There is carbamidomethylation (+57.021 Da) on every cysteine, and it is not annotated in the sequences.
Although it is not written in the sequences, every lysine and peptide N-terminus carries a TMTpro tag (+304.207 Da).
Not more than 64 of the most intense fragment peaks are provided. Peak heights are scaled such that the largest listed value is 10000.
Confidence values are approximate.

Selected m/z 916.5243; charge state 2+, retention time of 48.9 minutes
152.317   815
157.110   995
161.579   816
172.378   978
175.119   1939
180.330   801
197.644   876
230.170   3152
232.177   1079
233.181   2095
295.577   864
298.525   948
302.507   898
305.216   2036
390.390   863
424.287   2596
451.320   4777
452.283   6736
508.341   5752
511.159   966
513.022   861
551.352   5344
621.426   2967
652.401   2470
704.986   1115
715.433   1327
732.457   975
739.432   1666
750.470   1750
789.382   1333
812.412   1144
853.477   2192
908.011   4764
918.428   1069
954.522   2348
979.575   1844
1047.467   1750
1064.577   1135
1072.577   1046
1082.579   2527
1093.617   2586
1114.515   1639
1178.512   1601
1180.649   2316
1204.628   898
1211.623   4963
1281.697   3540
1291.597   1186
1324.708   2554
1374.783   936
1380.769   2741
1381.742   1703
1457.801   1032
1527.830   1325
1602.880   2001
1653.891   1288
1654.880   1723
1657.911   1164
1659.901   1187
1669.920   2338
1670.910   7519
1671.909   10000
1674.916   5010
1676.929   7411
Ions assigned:
  305.216 whole tag
  424.287 a(1)
  451.320 y(1)
  452.283 b(1)
  508.341 y(2)
  551.352 b(2)
  621.426 y(3)
  652.401 b(3)
  732.457 y(4)-H2O
  739.432 b(4)
  750.470 y(4)
  853.477 b(5)
  908.011 p-NH3^2
  954.522 b(6)
  979.575 y(6)
  1064.577 b(7)-H2O
  1082.579 b(7)
  1093.617 y(7)
  1180.649 y(8)
  1211.623 b(8)
  1281.697 y(9)
  1324.708 b(9)
  1380.769 y(10)
  1381.742 b(10)
First choice: FVTSNTQELGK, almost certain
Mods: only the fixed ones; Chemical formula: C69[13C]14H136N16[15N]4O25; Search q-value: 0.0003; Source protein: Serrate RNA effector molecule homolog (Srrt, Q99MR6); Organism: Mus musculus; Observed mass: 1831.034 Da; Order not fixed by the main ion series: none

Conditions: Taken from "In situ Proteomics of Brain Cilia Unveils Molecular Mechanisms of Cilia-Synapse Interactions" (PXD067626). Species of origin: Mus musculus. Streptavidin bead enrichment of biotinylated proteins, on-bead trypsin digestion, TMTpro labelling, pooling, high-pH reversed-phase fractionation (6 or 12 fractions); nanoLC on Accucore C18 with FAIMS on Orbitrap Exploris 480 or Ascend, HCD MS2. Recorded for this sample: extract: streptavidin-enriched biotinylated proteins; fraction: fraction 7. Enzyme: trypsin. Fragmentation: HCD.